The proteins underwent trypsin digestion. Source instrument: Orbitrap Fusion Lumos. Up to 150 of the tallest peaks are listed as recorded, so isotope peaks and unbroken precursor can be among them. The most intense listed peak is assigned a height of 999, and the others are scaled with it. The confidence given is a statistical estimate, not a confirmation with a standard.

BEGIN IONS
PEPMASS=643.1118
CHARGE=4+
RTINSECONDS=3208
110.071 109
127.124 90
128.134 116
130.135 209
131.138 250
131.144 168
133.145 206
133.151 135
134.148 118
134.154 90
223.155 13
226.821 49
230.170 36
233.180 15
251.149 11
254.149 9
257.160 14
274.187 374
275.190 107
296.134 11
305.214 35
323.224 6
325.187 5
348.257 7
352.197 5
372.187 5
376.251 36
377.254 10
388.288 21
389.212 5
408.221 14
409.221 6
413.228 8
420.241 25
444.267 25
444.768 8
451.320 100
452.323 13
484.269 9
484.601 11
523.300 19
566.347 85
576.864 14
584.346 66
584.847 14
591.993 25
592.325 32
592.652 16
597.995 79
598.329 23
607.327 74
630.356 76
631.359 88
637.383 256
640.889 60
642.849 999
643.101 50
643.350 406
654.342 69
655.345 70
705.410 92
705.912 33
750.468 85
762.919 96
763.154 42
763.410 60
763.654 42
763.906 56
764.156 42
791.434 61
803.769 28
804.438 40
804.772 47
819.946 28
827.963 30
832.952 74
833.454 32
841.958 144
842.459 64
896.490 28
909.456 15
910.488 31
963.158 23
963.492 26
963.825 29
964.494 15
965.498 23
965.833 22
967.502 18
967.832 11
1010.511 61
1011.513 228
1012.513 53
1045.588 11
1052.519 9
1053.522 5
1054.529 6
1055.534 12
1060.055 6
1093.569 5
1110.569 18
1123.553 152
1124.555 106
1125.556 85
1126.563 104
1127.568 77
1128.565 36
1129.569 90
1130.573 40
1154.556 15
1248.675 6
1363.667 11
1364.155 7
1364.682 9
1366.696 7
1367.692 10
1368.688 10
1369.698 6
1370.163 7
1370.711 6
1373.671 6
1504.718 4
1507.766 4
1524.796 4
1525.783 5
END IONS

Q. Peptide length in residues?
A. Residue count: 15.

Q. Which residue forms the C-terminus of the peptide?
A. Lysine, written K.

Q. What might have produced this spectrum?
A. [TMTpro]-DSVEK[TMTpro]IEN[Deamidated]GTHIADK[TMTpro], high

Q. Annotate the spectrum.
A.
mz,ion
637.383,y3
131.138,reporter ion
130.135,reporter ion
133.145,reporter ion
131.144,reporter ion
841.958,b10(2+)
133.151,reporter ion
134.148,reporter ion
128.134,reporter ion
110.071,imm(H)
451.320,y1
762.919,b8(2+)
705.410,b7(2+)
127.124,reporter ion
134.154,reporter ion
750.468,y4
566.347,y2
832.952,b10-H2O(2+)
607.327,b11(3+)
584.346,b5(2+)
842.459,b10(2+)+i
791.434,b9(2+)
640.889,b6(2+)
305.214,intact tag
705.912,b7(2+)+i
833.454,b10-H2O(2+)+i
910.488,b11(2+)
420.241,b1
444.267,y5(2+)
523.300,y7(2+)
584.847,b5(2+)+i
452.323,y1+i
296.134,int. GTH
1045.588,y7
444.768,y5(2+)+i
409.221,int. GTHI
1060.055,b14(2+)
352.197,int. THI

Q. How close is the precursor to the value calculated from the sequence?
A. Calculated m/z: 643.1127; error: -1.4 ppm.

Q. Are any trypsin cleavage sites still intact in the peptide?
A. Missed after K5; count 1.

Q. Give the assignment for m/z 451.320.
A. The signal at m/z 451.320 is annotated y1: the last residue (K), charge 1+.

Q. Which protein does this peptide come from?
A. Chemotaxis protein (Bd0663, Q6MQ24), residues 384 to 398.